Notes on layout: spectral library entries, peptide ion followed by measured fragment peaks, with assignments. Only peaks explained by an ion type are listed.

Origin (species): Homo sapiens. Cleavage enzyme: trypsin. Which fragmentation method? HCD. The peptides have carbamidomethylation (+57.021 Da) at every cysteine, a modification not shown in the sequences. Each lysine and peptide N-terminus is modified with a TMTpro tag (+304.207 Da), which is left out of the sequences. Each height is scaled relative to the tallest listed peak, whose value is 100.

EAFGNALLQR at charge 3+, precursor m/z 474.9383
120.080 100 = imm F
158.092 6 = y1-NH3
172.071 8 = internal GN
175.119 22 = y1
242.149 4 = internal LQ
243.108 4 = internal GNA
286.151 9 = y2-NH3
303.177 13 = y2
305.215 3 = whole tag
399.234 4 = y3-NH3
406.263 4 = a1
416.261 43 = y3
434.258 35 = b1
477.299 8 = a2
487.284 6 = b2-H2O
505.294 63 = b2
529.344 28 = y4
600.381 15 = y5
624.368 6 = a3
652.362 18 = b3
709.383 20 = b4
714.423 8 = y6
754.418 10 = y7-NH3
771.444 12 = y7
795.431 3 = a5
823.426 12 = b5
894.463 4 = b6
Probability: 99%

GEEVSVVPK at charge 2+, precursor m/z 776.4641
305.214 10 = whole tag
362.236 4 = b1
451.320 13 = y1
463.285 3 = a2
491.277 7 = b2
548.372 100 = y2
592.325 5 = a3
620.320 26 = b3
647.440 18 = y3
691.396 6 = a4
719.388 25 = b4
746.509 3 = y4
778.425 3 = a5
788.409 11 = b5-H2O
806.419 31 = b5
833.539 7 = y5
877.492 9 = a6
887.477 21 = b6-H2O
905.487 41 = b6
932.610 3 = y6
976.562 4 = a7
1004.555 44 = b7
Probability: 99%

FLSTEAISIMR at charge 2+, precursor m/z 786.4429
120.081 54 = imm F
175.119 100 = y1
305.214 58 = whole tag
452.283 54 = b1
690.394 61 = y6
882.489 34 = b5
953.524 44 = b6
1007.515 34 = y9
1120.602 42 = y10
Probability: 99%

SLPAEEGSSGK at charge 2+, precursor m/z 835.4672
298.139 7 = internal PAE
305.215 23 = whole tag
364.253 10 = a1
392.247 100 = b1
451.321 15 = y1
477.336 30 = a2
487.321 19 = b2-H2O
505.331 91 = b2
508.342 29 = y2
583.303 9 = y9²⁺
595.374 23 = y3
673.419 19 = b4
682.404 14 = y4
739.426 44 = y5
802.462 25 = b5
826.464 11 = precursor-H2O²⁺
868.470 25 = y6
931.506 19 = b6
997.511 20 = y7
1068.551 11 = y8
1075.558 6 = b8
1147.592 9 = y9-H2O
1165.600 95 = y9
1278.687 13 = y10
Probability: 99%